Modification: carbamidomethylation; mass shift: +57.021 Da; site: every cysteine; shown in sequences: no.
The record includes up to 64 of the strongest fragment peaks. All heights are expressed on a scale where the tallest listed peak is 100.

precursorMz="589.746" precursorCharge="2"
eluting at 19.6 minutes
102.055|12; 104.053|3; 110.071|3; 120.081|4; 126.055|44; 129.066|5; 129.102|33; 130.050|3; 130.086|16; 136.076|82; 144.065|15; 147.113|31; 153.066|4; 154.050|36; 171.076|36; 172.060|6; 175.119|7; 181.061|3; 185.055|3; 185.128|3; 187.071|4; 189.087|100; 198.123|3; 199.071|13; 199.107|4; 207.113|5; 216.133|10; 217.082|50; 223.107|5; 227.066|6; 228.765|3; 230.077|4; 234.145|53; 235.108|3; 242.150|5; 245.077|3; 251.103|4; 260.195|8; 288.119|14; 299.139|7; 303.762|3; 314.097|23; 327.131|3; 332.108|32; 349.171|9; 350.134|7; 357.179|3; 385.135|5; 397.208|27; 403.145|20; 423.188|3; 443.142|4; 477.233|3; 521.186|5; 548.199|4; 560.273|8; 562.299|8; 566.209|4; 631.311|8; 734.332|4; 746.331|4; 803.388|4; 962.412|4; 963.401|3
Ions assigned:
y1	147.11
y2	234.15
y3	397.21
y4	560.27
y5	631.31
y6	746.33
y8	962.41
b2	217.08
b3	332.11
y1-H2O	129.10
y1-NH3	130.09
y2-H2O	216.13
b2-H2O	199.07
b3-H2O	314.10
a2	189.09
int(DA)	187.07
int(AY-CO)	207.11
int(YS-CO)	223.11
int(ED-H2O)	227.07
int(AY)	235.11
int(ED)	245.08
int(YS)	251.10
int(TDA)	288.12
int(YY-CO)	299.14
int(YY)	327.13
int(DAY)	350.13
int(DTDA)	403.15
immonium E	102.06
immonium Y	136.08
Top hit: SEDTDAYYSK 99%
Modifications: none; Formula: C50H71N11O22; Calculated mass: 1177.4775 Da; Intensity explained: 69%; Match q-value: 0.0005; Source protein: Protein purity of essence (poe, Q9VLT5); Protein's organism: Drosophila melanogaster; Neutral mass: 1177.477 Da; Residues whose order the peaks leave open: S1-E2

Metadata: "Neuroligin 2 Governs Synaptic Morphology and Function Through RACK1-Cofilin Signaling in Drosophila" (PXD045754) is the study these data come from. The sample was obtained from Drosophila melanogaster. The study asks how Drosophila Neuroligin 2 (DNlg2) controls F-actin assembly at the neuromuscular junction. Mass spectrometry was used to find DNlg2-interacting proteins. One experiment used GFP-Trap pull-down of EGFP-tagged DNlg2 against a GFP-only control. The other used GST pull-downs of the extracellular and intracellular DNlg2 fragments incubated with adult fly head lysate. Experimental condition: extract: affinity pull-down. Proteins were proteolysed with trypsin. Spectra were recorded on Q Exactive using HCD fragmentation.